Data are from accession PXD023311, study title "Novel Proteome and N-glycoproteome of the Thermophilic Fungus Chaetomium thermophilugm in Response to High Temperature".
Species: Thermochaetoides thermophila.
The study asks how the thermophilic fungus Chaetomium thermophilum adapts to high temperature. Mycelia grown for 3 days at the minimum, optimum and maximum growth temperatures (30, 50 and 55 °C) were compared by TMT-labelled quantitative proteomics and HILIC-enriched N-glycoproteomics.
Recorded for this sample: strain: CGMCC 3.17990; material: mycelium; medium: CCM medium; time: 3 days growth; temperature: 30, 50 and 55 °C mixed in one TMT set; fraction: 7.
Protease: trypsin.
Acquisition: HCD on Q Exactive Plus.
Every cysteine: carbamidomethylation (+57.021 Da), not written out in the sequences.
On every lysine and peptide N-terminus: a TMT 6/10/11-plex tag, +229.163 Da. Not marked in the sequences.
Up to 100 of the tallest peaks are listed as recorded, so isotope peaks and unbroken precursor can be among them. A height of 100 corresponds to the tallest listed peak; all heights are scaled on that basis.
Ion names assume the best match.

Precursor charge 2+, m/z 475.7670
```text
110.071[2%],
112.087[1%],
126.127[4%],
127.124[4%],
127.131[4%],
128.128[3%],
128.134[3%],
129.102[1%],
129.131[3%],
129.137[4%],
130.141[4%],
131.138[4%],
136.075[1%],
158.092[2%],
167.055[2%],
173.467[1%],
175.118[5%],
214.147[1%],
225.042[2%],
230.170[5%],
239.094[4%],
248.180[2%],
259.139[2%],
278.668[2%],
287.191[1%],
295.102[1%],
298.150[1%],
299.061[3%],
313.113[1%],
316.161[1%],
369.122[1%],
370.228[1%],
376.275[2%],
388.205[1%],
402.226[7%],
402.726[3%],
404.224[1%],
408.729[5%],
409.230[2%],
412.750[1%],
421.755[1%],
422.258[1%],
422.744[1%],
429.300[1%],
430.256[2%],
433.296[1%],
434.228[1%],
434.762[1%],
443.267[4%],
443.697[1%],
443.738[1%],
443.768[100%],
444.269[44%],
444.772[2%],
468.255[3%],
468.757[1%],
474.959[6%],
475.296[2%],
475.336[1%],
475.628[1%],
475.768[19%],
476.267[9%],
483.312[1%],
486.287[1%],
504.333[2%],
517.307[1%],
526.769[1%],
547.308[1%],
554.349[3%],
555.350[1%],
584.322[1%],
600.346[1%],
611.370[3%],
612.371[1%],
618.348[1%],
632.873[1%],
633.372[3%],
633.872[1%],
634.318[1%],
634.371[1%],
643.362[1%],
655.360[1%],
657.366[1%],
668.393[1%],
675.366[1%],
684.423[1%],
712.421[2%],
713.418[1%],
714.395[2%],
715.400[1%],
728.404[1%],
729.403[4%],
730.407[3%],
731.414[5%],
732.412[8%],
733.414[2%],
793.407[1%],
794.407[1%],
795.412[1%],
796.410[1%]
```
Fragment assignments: {"112.087": "imm(R-17)", "126.127": "tag reporter", "127.124": "tag reporter", "127.131": "tag reporter", "128.128": "tag reporter", "128.134": "tag reporter", "129.131": "tag reporter", "129.137": "tag reporter", "130.141": "tag reporter", "131.138": "tag reporter", "158.092": "y(1)-17", "175.118": "y(1)", "230.170": "cleaved tag", "259.139": "y(2)-17", "287.191": "b(1)", "316.161": "y(3)-17", "370.228": "b(2)-64", "404.224": "y(4)", "434.228": "b(2)", "443.768": "prec-64^2", "444.269": "prec-64^2 M+1", "444.772": "prec-64^2 M+2", "475.768": "prec^2", "476.267": "prec^2 M+1", "483.312": "b(3)-64", "517.307": "y(5)", "547.308": "b(3)", "554.349": "b(4)-64", "555.350": "b(4)-64 M+1", "600.346": "b(4)-18", "611.370": "b(5)-64", "612.371": "b(5)-64 M+1", "618.348": "b(4)", "657.366": "b(5)-18", "675.366": "b(5)", "712.421": "b(6)-64", "713.418": "b(6)-64 M+1"}
Rank 1: GM(+15.99)LAGTR
How sure: 0.90
Backbone bonds with an ion: 6 of 6
Organism: Chaetomium thermophilum
Stretches of unproven order: none